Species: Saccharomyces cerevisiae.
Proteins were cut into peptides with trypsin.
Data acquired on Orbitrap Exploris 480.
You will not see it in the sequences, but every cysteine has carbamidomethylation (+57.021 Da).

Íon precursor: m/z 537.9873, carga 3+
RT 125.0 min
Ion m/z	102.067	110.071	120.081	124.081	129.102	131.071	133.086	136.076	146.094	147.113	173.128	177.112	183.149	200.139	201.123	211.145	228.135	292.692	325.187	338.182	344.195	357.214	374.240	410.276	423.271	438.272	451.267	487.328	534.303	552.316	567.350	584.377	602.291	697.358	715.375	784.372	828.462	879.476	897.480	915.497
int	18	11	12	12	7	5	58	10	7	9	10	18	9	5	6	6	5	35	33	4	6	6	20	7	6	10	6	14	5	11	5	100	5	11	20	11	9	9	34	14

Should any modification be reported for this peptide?
No, none.

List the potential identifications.
ISLHTYLSIPINLK
Chance of being right: 0.99

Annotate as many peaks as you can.
m/z 147.113: y1
m/z 374.240: y3
m/z 487.328: y4
m/z 584.377: y5
m/z 292.692: y5++
m/z 201.123: b2
m/z 451.267: b4
m/z 552.316: b5
m/z 715.375: b6
m/z 828.462: b7
m/z 915.497: b8
m/z 129.102: y1-H2O
m/z 357.214: y3-NH3
m/z 567.350: y5-NH3
m/z 534.303: b5-H2O
m/z 897.480: b8-H2O
m/z 173.128: a2
m/z 423.271: a4
m/z 183.149: int. IP-CO
m/z 200.139: int. IN-CO
m/z 211.145: int. IP
m/z 228.135: int. IN
m/z 325.187: int. PIN
m/z 338.182: int. SLH
m/z 438.272: int. IPIN
m/z 110.071: imm. H
m/z 136.076: imm. Y

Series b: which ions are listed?
b2, b4, b5, b6, b7 and b8.